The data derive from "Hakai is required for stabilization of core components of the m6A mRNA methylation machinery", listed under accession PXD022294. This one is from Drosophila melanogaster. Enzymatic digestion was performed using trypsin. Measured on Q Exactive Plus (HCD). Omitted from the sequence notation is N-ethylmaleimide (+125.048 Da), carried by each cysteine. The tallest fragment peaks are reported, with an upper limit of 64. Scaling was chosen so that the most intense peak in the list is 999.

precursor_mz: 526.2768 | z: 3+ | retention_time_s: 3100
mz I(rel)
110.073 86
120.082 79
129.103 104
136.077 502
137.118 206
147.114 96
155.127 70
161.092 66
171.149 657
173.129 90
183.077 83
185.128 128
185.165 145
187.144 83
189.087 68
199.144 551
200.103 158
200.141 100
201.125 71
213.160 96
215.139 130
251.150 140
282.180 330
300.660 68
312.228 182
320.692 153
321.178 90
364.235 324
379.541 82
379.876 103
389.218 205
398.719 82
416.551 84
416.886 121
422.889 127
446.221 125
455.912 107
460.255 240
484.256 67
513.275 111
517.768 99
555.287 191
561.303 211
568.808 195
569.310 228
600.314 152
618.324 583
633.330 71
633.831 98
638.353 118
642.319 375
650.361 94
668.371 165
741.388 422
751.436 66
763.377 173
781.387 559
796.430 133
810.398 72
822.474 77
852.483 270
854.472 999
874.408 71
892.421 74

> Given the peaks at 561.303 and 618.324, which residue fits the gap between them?
The gap equals 57.021 and corresponds to glycine (G), which has a residue mass of 57.021.

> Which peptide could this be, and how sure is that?
TSK[+8.0142]ETIQYGTAGFR[+10.0083] (confidence 0.99)

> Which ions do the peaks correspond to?
y6 at 618.324 | y7 at 781.387 | Y immonium at 136.077 | y4 at 460.255 | y5 at 561.303 | y3 at 389.218 | b5 at 555.287 | y7-H2O at 763.377 | b6 at 668.371 | y6-H2O at 600.314 | b7 at 796.430 | y1 at 185.128 | y8-H2O^2+ at 446.221 | b6-H2O at 650.361 | b7^2+ at 398.719 | F immonium at 120.082 | y8-NH3 at 892.421 | y6-H2O^2+ at 300.660 | b2 at 189.087 | a2 at 161.092